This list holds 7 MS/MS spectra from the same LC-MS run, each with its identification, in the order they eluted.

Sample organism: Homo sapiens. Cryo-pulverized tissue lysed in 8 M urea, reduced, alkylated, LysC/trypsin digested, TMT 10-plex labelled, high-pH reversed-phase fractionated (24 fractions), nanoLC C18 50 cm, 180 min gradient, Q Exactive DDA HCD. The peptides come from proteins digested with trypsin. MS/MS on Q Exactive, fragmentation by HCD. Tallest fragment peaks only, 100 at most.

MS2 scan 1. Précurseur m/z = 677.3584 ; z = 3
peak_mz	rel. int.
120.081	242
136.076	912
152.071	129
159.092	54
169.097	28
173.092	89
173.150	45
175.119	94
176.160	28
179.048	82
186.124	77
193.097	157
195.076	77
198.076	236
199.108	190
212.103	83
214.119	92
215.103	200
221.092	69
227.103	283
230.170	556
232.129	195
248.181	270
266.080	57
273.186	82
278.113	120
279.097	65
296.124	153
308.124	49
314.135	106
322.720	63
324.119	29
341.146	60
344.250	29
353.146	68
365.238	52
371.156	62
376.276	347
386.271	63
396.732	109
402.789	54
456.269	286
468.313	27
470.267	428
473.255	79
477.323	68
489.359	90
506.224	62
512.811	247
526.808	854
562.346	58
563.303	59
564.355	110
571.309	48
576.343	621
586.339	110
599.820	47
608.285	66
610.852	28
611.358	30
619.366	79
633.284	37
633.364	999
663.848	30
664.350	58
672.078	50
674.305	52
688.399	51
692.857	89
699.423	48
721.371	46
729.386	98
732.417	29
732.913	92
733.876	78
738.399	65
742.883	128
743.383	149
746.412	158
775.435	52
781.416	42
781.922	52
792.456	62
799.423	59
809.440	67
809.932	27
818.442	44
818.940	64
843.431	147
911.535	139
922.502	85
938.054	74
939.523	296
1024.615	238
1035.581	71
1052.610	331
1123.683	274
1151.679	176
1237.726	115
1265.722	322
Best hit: (tmt)-RVYGSFLVNPESGYNV
Estimated confidence: 99%
Could also be: none found
Modified residues: a TMT 6/10/11-plex tag on the N-terminus
Theoretical neutral mass: 2029.0472 Da
Backbone bonds with an ion: 9 of 15
Protein match: Actin-related protein 2/3 complex subunit 2 (ARPC2, O15144)
Taxon: Homo sapiens
Neutral mass: 2029.053 Da
What each peak is: 120.08: immonium F, 136.08: immonium Y, 193.10: YG-CO internal, 199.11: PE-CO internal, 212.10: NP internal, 214.12: y_2-H2O, 215.10: y_2-NH3, 221.09: YG internal, 227.10: PE internal, 230.17: cleaved tag, 232.13: y_2, 278.11: YN internal, 296.12: PES-H2O internal, 308.12: YGS internal, 314.14: PES internal, 341.15: NPE internal, 371.16: PESG internal, 386.27: b_1, 396.73: b_5(2+), 468.31: b_2-NH3, 470.27: b_6(2+), 526.81: b_7(2+), 576.34: b_8(2+), 633.36: b_9(2+), 688.40: b_4-NH3, 746.41: b_11(2+), 775.44: b_5-NH3, 781.42: b_12-NH3(2+), 781.92: b_12-NH3(2+) iso1, 792.46: b_5, 809.44: b_13-H2O(2+), 809.93: b_13-NH3(2+), 818.44: b_13(2+), 818.94: b_13(2+) iso1, 911.54: a_6, 922.50: b_6-NH3, 939.52: b_6, 1024.62: a_7, 1035.58: b_7-NH3, 1052.61: b_7, 1123.68: a_8, 1151.68: b_8, 1237.73: a_9, 1265.72: b_9

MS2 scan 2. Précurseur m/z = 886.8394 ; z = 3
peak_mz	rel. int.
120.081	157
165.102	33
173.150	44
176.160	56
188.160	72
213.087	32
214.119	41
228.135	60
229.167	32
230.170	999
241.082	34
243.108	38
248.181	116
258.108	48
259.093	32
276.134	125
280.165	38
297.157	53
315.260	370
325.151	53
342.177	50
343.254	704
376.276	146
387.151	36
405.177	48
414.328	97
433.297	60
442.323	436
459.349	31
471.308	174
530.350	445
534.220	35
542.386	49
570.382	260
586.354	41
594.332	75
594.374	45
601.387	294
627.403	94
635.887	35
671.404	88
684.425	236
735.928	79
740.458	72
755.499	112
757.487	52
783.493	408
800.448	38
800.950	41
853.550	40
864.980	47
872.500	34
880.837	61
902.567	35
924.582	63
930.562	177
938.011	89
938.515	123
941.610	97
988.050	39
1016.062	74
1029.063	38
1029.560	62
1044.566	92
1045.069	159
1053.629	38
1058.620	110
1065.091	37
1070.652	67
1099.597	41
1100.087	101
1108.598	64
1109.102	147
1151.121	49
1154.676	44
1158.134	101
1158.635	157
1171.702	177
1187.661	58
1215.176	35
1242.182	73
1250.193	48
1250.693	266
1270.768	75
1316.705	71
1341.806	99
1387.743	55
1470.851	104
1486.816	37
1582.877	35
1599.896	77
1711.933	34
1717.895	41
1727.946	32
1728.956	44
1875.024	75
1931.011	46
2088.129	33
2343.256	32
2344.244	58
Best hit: (tmt)-LVQGGVFQEEAVTEALRAPGK(tmt) picked at isotope +1
Estimated confidence: 99%
Could also be: none found
Modified residues: a TMT 6/10/11-plex tag on the N-terminus and a TMT 6/10/11-plex tag on K21
Theoretical neutral mass: 2656.4954 Da
Backbone bonds with an ion: 19 of 20
Protein match: 5-oxoprolinase (OPLAH, O14841)
Taxon: Homo sapiens
Neutral mass: 2657.496 Da (M+1 peak)
What each peak is: 120.08: immonium F, 214.12: GGV internal, 228.14: VQ internal, 230.17: cleaved tag, 241.08: EE-H2O internal, 243.11: QGG internal, 258.11: QE internal, 259.09: EE internal, 276.13: FQ internal, 315.26: a_1, 342.18: VQGG internal, 343.25: b_1, 376.28: y_1, 387.15: QEE internal, 405.18: FQE internal, 414.33: a_2, 433.30: y_2, 442.32: b_2, 471.31: y_7(2+), 530.35: y_3, 534.22: FQEE internal, 542.39: a_3, 570.38: b_3, 586.35: y_9(2+), 601.39: y_4, 627.40: b_4, 635.89: y_10(2+), 671.40: y_11(2+), 684.43: b_5, 735.93: y_12(2+), 740.46: y_5-NH3, 755.50: a_6, 757.49: y_5, 783.49: b_6, 800.45: y_13(2+), 800.95: y_13(2+) iso1, 853.55: y_6-NH3, 880.84: prec-NH3(3+), 902.57: a_7, 924.58: y_7-NH3, 930.56: b_7, 938.01: y_15(2+), 938.52: y_15(2+) iso1, 941.61: y_7, 1016.06: y_17(2+), 1029.06: b_17(2+), 1029.56: b_17(2+) iso1, 1044.57: y_18(2+), 1045.07: y_18(2+) iso1, 1053.63: y_8-NH3, 1058.62: b_8, 1070.65: y_8, 1099.60: y_19-H2O(2+), 1100.09: y_19-NH3(2+), 1108.60: y_19(2+), 1109.10: y_19(2+) iso1, 1154.68: y_9-NH3, 1158.13: y_20(2+), 1158.64: y_20(2+) iso1, 1171.70: y_9, 1187.66: b_9, 1270.77: y_10, 1316.71: b_10, 1341.81: y_11, 1387.74: b_11, 1470.85: y_12, 1486.82: b_12, 1582.88: y_13-NH3, 1599.90: y_13, 1727.95: y_14, 1728.96: y_14 iso1, 1875.02: y_15, 2088.13: y_18

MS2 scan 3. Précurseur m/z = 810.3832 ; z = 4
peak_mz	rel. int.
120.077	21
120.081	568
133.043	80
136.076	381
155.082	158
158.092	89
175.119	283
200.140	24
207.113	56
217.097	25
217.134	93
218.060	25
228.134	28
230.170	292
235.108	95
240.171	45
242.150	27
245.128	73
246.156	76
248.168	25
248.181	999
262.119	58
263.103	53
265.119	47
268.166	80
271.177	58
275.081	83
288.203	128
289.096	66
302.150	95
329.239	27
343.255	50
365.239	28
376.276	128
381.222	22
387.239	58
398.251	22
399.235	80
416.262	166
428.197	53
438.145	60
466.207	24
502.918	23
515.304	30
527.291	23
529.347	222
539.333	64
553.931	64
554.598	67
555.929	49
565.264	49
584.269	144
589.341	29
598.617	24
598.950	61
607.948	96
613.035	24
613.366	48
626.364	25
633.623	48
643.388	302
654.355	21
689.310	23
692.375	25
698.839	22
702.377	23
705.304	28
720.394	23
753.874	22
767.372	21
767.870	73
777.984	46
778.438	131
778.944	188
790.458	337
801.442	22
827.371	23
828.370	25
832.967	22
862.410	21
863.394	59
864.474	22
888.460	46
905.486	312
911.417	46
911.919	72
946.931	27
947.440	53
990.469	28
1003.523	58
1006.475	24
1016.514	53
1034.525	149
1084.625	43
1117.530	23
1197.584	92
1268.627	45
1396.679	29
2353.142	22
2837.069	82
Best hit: (tmt)-FPGLC(cam)NYVFSEHC(cam)GAAYEDFNIQLR picked at isotope +2
Estimated confidence: 85%
Could also be: (tmt)-FPGLC(cam)N(deam)YVFSEHC(cam)GAAYEDFNIQLR picked at isotope +1, probability 15%
A deamidated peptide is hard to tell from a heavier isotope of the unmodified one.
Modified residues: a TMT 6/10/11-plex tag on the N-terminus, carbamidomethylation on C5 and carbamidomethylation on C13
Theoretical neutral mass: 3235.5058 Da
Backbone bonds with an ion: 13 of 24
Protein match: Mucin-5AC (MUC5AC, P98088)
Taxon: Homo sapiens
Neutral mass: 3237.504 Da (M+2 peak)
What each peak is (first sequence): 120.08: immonium F, 133.04: immonium C(cam), 136.08: immonium Y, 155.08: PG internal, 158.09: y_1-NH3, 175.12: y_1, 200.14: NI-CO internal, 207.11: FS-CO internal, 217.10: FS-H2O internal, 218.06: C(cam)G internal, 228.13: NI internal, 230.17: cleaved tag, 235.11: FS internal, 242.15: IQ internal, 262.12: FN internal, 263.10: DF internal, 268.17: PGL internal, 271.18: y_2-NH3, 275.08: C(cam)N internal, 288.20: y_2, 289.10: C(cam)GA internal, 398.25: y_3-H2O, 399.24: y_3-NH3, 416.26: y_3, 428.20: PGLC(cam) internal, 438.15: C(cam)NY internal, 529.35: y_4, 565.26: y_14(3+), 626.36: y_5-NH3, 643.39: y_5, 705.30: PGLC(cam)NY internal, 790.46: y_6, 888.46: y_7-NH3, 905.49: y_7, 911.92: y_15(2+), 1016.51: y_8-H2O, 1034.53: y_8, 1197.58: y_9, 1268.63: y_10, 1396.68: y_12

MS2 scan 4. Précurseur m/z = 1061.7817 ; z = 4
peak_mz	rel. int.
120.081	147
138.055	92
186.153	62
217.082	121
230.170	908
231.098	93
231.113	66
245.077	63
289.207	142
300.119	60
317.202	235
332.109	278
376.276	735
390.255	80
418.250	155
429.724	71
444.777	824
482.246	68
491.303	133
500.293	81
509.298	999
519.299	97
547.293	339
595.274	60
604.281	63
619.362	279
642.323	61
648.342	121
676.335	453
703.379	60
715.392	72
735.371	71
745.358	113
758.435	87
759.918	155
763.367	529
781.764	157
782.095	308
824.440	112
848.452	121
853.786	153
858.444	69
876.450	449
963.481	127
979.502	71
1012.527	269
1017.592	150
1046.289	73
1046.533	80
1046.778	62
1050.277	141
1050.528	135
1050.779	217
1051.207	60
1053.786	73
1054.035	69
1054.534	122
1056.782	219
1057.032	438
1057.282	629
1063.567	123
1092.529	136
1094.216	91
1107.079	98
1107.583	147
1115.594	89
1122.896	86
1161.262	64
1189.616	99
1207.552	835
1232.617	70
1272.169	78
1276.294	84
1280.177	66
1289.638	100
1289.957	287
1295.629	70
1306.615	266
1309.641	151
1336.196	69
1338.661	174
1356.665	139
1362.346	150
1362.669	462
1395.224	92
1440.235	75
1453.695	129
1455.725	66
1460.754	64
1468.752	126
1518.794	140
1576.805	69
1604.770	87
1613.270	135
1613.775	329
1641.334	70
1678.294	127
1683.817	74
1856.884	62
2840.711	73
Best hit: (tmt)-STEESLSEDVFTESELSPIREELVSSDELRQDK(tmt) picked at isotope +2
Estimated confidence: 99%
Could also be: none found
Modified residues: a TMT 6/10/11-plex tag on the N-terminus and a TMT 6/10/11-plex tag on K33
Theoretical neutral mass: 4241.1116 Da
Backbone bonds with an ion: 22 of 32
Protein match: Oxidation resistance protein 1 (OXR1, Q8N573)
Taxon: Homo sapiens
Neutral mass: 4243.098 Da (M+2 peak)
What each peak is: 120.08: immonium F, 217.08: ES internal, 230.17: cleaved tag, 231.10: TE internal, 245.08: ED internal, 289.21: a_1, 317.20: b_1, 332.11: SED internal, 376.28: y_1, 390.26: a_2, 418.25: b_2, 444.78: y_5(2+), 491.30: y_2, 500.29: y_6-H2O(2+), 509.30: y_6(2+), 519.30: a_3, 547.29: b_3, 619.36: y_3, 648.34: a_4, 676.34: b_4, 703.38: y_10(2+), 735.37: a_5, 745.36: b_5-H2O, 758.44: y_4-NH3, 759.92: y_11(2+), 763.37: b_5, 781.76: y_18(3+), 782.10: y_18(3+) iso1, 824.44: y_12(2+), 848.45: a_6, 853.79: y_20(3+), 858.44: b_6-H2O, 876.45: b_6, 963.48: b_7, 979.50: y_23(3+), 1012.53: y_24(3+), 1017.59: y_6, 1056.78: prec-H2O(4+), 1057.03: prec-NH3(4+), 1057.28: prec-NH3(4+) iso1, 1063.57: y_16-NH3(2+), 1092.53: b_8, 1107.08: y_17-NH3(2+), 1107.58: y_17-NH3(2+) iso1, 1115.59: y_17(2+), 1122.90: y_27(3+), 1207.55: b_9, 1232.62: y_30(3+), 1280.18: y_20(2+), 1306.62: b_10, 1336.20: y_21-NH3(2+), 1395.22: y_22(2+), 1453.70: b_11, 1604.77: b_27-NH3(2+), 1613.27: b_27(2+), 1613.78: b_27(2+) iso1

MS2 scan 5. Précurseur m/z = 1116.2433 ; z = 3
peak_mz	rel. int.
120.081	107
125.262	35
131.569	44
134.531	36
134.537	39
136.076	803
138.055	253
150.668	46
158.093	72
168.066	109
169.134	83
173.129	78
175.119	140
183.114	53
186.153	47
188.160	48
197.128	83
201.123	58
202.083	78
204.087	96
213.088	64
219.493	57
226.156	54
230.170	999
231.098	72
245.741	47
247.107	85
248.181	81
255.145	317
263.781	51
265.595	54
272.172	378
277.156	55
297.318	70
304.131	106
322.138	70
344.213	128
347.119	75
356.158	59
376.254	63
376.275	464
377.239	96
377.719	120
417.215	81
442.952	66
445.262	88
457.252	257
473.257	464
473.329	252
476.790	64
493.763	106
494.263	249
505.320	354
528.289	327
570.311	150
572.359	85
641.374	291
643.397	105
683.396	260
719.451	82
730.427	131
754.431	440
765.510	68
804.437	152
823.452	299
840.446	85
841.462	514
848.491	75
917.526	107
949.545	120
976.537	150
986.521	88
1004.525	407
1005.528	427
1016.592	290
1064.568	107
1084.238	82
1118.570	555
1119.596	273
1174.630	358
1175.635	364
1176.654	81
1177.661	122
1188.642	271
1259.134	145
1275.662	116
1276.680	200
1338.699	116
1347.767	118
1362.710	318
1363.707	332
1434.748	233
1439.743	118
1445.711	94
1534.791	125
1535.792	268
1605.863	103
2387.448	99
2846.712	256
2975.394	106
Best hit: (tmt)-NEPLASYLGYTVNSATASSGDVLYIAGQPR picked at isotope +3
Estimated confidence: 98%
Could also be: none found
Modified residues: a TMT 6/10/11-plex tag on the N-terminus
Theoretical neutral mass: 3342.6935 Da
Backbone bonds with an ion: 20 of 29
Protein match: Integrin alpha-1 (ITGA1, P56199)
Taxon: Homo sapiens
Neutral mass: 3345.708 Da (M+3 peak)
What each peak is: 136.08: immonium Y, 158.09: y_1-NH3, 173.13: TV-CO internal, 175.12: y_1, 183.11: TV-H2O internal, 201.12: TV internal, 202.08: NS internal, 230.17: cleaved tag, 255.15: y_2-NH3, 272.17: y_2, 277.16: YL internal, 304.13: ASY-H2O internal, 322.14: ASY internal, 344.21: b_1, 347.12: SSGD internal, 445.26: a_2, 457.25: y_4, 473.26: b_2, 528.29: y_5, 570.31: b_3, 641.37: y_6, 683.40: b_4, 754.43: b_5, 804.44: y_7, 823.45: b_6-H2O, 841.46: b_6, 917.53: y_8, 976.54: a_7, 986.52: b_7-H2O, 1004.53: b_7, 1005.53: b_7 iso1, 1016.59: y_9, 1174.63: b_9, 1175.64: b_9 iso1, 1188.64: y_11, 1275.66: y_12, 1362.71: y_13, 1363.71: y_13 iso1, 1534.79: y_15, 1535.79: y_15 iso1

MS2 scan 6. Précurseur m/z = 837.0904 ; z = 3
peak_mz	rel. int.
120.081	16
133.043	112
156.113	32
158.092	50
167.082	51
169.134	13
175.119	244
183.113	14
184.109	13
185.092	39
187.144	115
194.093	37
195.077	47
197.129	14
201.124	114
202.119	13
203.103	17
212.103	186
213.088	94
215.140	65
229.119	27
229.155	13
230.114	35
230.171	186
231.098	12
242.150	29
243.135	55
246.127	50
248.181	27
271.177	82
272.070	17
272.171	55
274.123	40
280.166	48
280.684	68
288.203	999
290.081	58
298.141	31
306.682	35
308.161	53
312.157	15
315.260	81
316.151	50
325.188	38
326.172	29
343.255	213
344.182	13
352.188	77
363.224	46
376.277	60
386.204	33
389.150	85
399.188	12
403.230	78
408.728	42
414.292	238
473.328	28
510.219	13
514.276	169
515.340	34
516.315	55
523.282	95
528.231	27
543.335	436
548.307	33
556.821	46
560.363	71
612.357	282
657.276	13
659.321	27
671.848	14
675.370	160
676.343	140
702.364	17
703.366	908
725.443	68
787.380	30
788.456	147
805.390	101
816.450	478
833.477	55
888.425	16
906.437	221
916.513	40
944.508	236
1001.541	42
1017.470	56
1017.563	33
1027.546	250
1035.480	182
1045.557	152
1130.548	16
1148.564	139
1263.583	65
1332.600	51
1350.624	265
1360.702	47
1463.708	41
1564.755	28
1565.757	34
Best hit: (tmt)-IAEC(cam)LQTISDLETEC(cam)LDLR picked at isotope +1
Estimated confidence: 99%
Could also be: none found
Modified residues: a TMT 6/10/11-plex tag on the N-terminus, carbamidomethylation on C4 and carbamidomethylation on C15
Theoretical neutral mass: 2507.2450 Da
Backbone bonds with an ion: 18 of 18
Protein match: Autophagy-related protein 16-1 (ATG16L1, Q676U5)
Taxon: Homo sapiens
Neutral mass: 2508.249 Da (M+1 peak)
What each peak is: 133.04: immonium C(cam), 158.09: y_1-NH3, 175.12: y_1, 183.11: IS-H2O internal, 187.14: TI-CO internal, 197.13: TI-H2O internal, 201.12: IS internal, 202.12: y_3(2+), 203.10: ET-CO internal, 212.10: QT-H2O internal, 213.09: ET-H2O internal, 215.14: TI internal, 229.12: DL internal, 230.11: QT internal, 230.17: cleaved tag, 231.10: ET internal, 242.15: LQ internal, 243.14: LE internal, 246.13: C(cam)L-CO internal, 271.18: y_2-NH3, 272.07: EC(cam)-H2O internal, 274.12: C(cam)L internal, 288.20: y_2, 290.08: EC(cam) internal, 298.14: ISD-H2O internal, 315.26: a_1, 316.15: ISD internal, 326.17: LET-H2O internal, 343.26: b_1, 344.18: LET internal, 386.20: y_3-NH3, 389.15: C(cam)LD internal, 403.23: y_3, 414.29: b_2, 515.34: a_3, 516.32: y_4, 543.34: b_3, 659.32: y_5-NH3, 675.37: a_4, 676.34: y_5, 703.37: b_4, 787.38: y_6-H2O, 788.46: a_5, 805.39: y_6, 816.45: b_5, 888.43: y_7-H2O, 906.44: y_7, 916.51: a_6, 944.51: b_6, 1017.47: y_8-H2O, 1017.56: a_7, 1027.55: b_7-H2O, 1035.48: y_8, 1045.56: b_7, 1130.55: y_9-H2O, 1148.56: y_9, 1263.58: y_10, 1332.60: y_11-H2O, 1350.62: y_11, 1360.70: b_10, 1463.71: y_12, 1564.76: y_13, 1565.76: y_13 iso1

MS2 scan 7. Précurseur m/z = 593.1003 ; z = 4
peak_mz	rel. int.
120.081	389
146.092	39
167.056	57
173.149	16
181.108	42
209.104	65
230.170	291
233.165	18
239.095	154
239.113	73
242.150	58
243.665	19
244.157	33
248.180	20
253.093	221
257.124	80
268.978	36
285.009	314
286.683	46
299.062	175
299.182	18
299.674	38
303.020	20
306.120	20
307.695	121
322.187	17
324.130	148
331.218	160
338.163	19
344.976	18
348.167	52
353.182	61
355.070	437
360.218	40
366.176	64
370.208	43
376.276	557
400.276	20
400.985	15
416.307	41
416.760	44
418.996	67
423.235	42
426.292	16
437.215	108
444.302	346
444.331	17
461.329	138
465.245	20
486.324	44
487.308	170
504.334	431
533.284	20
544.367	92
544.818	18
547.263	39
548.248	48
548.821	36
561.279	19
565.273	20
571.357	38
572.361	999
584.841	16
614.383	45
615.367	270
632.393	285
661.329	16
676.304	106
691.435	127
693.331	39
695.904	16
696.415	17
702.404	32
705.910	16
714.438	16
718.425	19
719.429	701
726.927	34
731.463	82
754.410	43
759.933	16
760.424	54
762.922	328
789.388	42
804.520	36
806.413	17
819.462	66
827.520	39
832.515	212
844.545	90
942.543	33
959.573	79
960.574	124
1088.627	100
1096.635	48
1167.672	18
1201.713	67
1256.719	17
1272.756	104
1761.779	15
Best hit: (tmt)-TLQFIQQLAHDLVQQK(tmt) picked at isotope +1
Estimated confidence: 99%
Could also be: none found
Modified residues: a TMT 6/10/11-plex tag on the N-terminus and a TMT 6/10/11-plex tag on K16
Theoretical neutral mass: 2367.3680 Da
Backbone bonds with an ion: 15 of 15
Protein match: Zinc finger ZZ-type and EF-hand domain-containing protein 1 (ZZEF1, O43149)
Taxon: Homo sapiens
Neutral mass: 2368.372 Da (M+1 peak)
What each peak is: 120.08: immonium F, 181.11: AH-CO internal, 209.10: AH internal, 230.17: cleaved tag, 242.15: LQ internal, 244.16: y_2-NH3(2+), 253.09: HD internal, 257.12: QQ internal, 322.19: LAH internal, 324.13: AHD internal, 331.22: b_1, 366.18: HDL internal, 370.21: IQQ internal, 376.28: y_1, 416.31: a_2, 426.29: b_2-H2O, 437.22: LAHD internal, 444.30: b_2, 465.25: HDLV internal, 486.32: y_2-H2O, 487.31: y_2-NH3, 504.33: y_2, 544.37: a_3, 548.82: y_7(2+), 572.36: b_3, 614.38: y_3-H2O, 615.37: y_3-NH3, 632.39: y_3, 691.44: a_4, 695.90: y_10-H2O(2+), 702.40: b_4-NH3, 714.44: y_4-NH3, 719.43: b_4, 731.46: y_4, 754.41: b_11-NH3(2+), 759.93: y_11-H2O(2+), 760.42: y_11-NH3(2+), 762.92: b_11(2+), 804.52: a_5, 819.46: b_12(2+), 827.52: y_5-NH3, 832.52: b_5, 844.55: y_5, 959.57: y_6, 960.57: b_6, 1088.63: b_7, 1096.64: y_7, 1167.67: y_8, 1201.71: b_8, 1272.76: b_9